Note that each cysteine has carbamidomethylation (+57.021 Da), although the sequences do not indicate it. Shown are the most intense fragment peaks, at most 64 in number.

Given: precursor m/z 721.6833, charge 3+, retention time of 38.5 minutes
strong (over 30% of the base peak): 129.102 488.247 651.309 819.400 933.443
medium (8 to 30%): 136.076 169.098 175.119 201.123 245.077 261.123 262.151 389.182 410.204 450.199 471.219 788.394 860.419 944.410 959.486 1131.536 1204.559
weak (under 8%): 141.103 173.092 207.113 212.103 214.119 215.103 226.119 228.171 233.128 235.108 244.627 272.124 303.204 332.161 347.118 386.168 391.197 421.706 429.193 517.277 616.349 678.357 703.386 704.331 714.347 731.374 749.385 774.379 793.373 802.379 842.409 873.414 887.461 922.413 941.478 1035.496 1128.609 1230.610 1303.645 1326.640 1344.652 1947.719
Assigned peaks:
175.119 → y1
262.151 → y2
391.197 → y3
488.247 → y4
244.627 → y4^2
651.309 → y5
819.400 → y7
410.204 → y7^2
933.443 → y8
1204.559 → y11
245.077 → b2
860.419 → b7
959.486 → b8
1131.536 → b10
1230.610 → b11
1344.652 → b12
471.219 → y4-17
704.331 → y6-18
802.379 → y7-17
714.347 → b6-18
842.409 → b7-18
421.706 → b7-18^2
941.478 → b8-18
1326.640 → b12-18
141.103 → internal PA-28
169.098 → internal PA
207.113 → internal AY-28
212.103 → internal NP
214.119 → internal VN
215.103 → internal DV
228.171 → internal VK
233.128 → internal PY-28
235.108 → internal AY
261.123 → internal PY
272.124 → internal VN[Deamidated]G
332.161 → internal PAY
386.168 → internal N[Deamidated]GVN
389.182 → internal PYQ
517.277 → internal KPYQ
136.076 → Y immonium
Top candidate: EDVKPYQVN[Deamidated]GVNPAYPESR
Estimated confidence: 99%
PTMs: deamidation on N9
Elemental formula: C95H143N25O33
Precursor error: +0.0 ppm
Bonds covered: 11 of 18
Species: Homo sapiens
Observed mass: 2162.028 Da

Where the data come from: Origin (species): Homo sapiens. Conditions of this sample: clinical group: histologically normal; time: adult; material: CD4+ T cells; extract: basic reversed-phase peptide fractionation; method: basic reversed-phase fractionation, LTQ Orbitrap Elite; fraction: 22. Digestion protease: trypsin. Fragmentation mode: HCD.